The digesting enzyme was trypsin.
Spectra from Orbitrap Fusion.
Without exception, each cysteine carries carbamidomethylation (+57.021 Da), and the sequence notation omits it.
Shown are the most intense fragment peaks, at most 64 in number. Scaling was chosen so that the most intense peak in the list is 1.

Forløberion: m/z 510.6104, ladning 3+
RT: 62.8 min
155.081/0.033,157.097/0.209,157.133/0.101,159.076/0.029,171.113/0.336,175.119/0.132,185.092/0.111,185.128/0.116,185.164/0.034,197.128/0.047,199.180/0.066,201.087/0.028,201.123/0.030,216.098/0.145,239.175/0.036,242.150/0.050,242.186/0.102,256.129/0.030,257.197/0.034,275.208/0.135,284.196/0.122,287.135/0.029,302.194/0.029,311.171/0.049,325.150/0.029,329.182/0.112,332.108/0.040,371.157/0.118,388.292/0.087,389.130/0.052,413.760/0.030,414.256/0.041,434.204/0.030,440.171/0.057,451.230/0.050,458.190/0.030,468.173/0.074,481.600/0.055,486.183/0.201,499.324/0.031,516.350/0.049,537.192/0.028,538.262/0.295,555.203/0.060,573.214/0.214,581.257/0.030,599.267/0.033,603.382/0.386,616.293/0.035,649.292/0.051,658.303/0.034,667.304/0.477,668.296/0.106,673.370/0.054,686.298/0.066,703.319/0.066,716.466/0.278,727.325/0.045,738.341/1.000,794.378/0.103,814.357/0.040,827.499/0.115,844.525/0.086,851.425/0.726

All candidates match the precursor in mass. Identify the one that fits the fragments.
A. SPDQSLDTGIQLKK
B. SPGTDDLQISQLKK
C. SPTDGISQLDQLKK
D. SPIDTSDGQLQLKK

B, namely SPGTDDLQISQLKK. Number of matched b and y ions: 5 for A, 13 for B, 7 for C and 5 for D.

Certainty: 0.99
Matched peaks:
275.208 y2
388.292 y3
516.350 y4
603.382 y5
302.194 y5^2
716.466 y6
844.525 y7
673.370 y12^2
481.600 y13^3
185.092 b2
458.190 b5
573.214 b6
686.298 b7
814.357 b8
257.197 y2-18
499.324 y4-17
827.499 y7-17
413.760 y7-18^2
414.256 y7-17^2
325.150 b4-18
555.203 b6-18
157.097 a2
658.303 a7
256.129 PGT internal
311.171 QIS-18 internal
329.182 QIS internal
332.108 TDD internal
371.157 PGTD internal
389.130 GTDD internal
486.183 PGTDD internal
599.267 PGTDDL internal